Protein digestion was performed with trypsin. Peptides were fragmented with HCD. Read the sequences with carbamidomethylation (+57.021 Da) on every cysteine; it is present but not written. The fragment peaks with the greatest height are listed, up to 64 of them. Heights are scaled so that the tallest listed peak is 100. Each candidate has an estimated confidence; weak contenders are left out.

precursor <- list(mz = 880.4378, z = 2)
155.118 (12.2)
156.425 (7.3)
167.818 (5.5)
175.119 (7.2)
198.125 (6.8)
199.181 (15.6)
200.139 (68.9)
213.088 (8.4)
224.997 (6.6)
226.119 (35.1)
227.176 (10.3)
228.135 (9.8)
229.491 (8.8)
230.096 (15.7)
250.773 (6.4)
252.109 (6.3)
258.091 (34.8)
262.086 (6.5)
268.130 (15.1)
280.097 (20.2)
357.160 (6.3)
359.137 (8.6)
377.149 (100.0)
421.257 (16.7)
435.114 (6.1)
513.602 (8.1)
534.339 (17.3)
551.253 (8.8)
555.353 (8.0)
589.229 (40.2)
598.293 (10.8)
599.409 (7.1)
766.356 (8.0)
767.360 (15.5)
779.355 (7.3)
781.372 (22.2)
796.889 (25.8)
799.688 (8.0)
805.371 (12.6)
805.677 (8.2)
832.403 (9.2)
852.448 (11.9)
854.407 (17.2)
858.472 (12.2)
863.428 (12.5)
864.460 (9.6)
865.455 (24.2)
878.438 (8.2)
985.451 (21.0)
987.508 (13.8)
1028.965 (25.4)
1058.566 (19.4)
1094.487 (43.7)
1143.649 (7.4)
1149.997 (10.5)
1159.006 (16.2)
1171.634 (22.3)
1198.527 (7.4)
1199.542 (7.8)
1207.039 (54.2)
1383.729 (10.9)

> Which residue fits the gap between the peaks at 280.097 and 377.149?
Between the peaks lies a gap of 97.052, matching proline (P), for which the residue mass is 97.053.

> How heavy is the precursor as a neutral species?
1758.861 Da, obtained as 2 × (m/z − 1.00728).

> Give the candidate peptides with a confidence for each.
LLECTKLEALPDPCT (99%)

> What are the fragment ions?
* 199.181 = a2
* 227.176 = b2
* 262.086 = y2-18
* 280.097 = y2
* 359.137 = y3-18
* 377.149 = y3
* 589.229 = y5
* 767.360 = y13^2
* 858.472 = b7
* 987.508 = b8
* 1058.566 = b9
* 1143.649 = a10
* 1171.634 = b10
* 1383.729 = b12

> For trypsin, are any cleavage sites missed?
Yes, 1; the enzyme did not cut after K6.

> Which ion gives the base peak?
The peak at m/z 377.149 comes from y3, that is, the last 3 residues (PCT), charge 1+.